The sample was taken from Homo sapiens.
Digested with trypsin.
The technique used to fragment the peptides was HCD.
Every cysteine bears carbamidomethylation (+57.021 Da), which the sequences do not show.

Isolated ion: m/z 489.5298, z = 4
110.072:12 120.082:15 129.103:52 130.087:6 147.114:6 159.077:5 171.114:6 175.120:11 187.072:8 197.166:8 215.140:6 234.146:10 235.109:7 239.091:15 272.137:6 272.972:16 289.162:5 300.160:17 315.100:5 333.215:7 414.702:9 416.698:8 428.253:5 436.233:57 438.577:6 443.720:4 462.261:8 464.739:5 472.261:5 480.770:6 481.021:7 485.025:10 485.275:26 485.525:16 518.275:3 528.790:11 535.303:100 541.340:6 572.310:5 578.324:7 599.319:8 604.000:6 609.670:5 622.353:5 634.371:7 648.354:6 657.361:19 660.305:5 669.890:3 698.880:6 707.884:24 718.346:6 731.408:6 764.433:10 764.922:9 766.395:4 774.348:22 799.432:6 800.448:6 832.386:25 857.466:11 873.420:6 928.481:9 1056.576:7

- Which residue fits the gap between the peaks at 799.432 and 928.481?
  gap=129.049; residue=glutamate (E); residue mass=129.043

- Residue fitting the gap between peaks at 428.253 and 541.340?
  Gap of 113.087 observed, consistent with residue mass 113.084 for leucine or isoleucine (L/I).

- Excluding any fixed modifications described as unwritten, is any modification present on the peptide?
  No modifications to list.

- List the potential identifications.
  KLGELTGTVKESLHEVSK
Posterior probability: 99%

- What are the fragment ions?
  147.11: y1 +K; 234.15: y2 +S; 333.22: y3 +V; 462.26: y4 +E; 599.32: y5 +H; 300.16: y5²⁺; 799.43: y7 +SL; 928.48: y8 +E; 464.74: y8²⁺; 1056.58: y9 +K; 528.79: y9²⁺; 578.32: y10²⁺ +V; 657.36: y12²⁺ +GT; 438.58: y12³⁺; 707.88: y13²⁺ +T; 472.26: y13³⁺; 764.43: y14²⁺ +L; 857.47: y16²⁺ +GE; 609.67: y17³⁺ +L; 428.25: b4; 541.34: b5 +L; 800.45: b8 +TGT; 622.35: b12²⁺; 129.10: y1-H2O; 130.09: y1-NH3; 648.35: y12-H2O²⁺; 698.88: y13-H2O²⁺; 669.89: b13-H2O²⁺; 485.03: precursor-H2O⁴⁺; 485.28: precursor-NH3⁴⁺; 110.07: imm. H; 485.53: precursor-NH3⁴⁺+i

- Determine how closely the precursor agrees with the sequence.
  Computed m/z 489.5257, giving +8.5 ppm error.

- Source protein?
  Mitochondrial import inner membrane translocase subunit TIM44 (TIMM44, O43615), residues 121 to 138.

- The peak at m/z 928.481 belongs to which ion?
  m/z 928.481 is identified as y8, representing the last 8 residues (ESLHEVSK), charge 1+.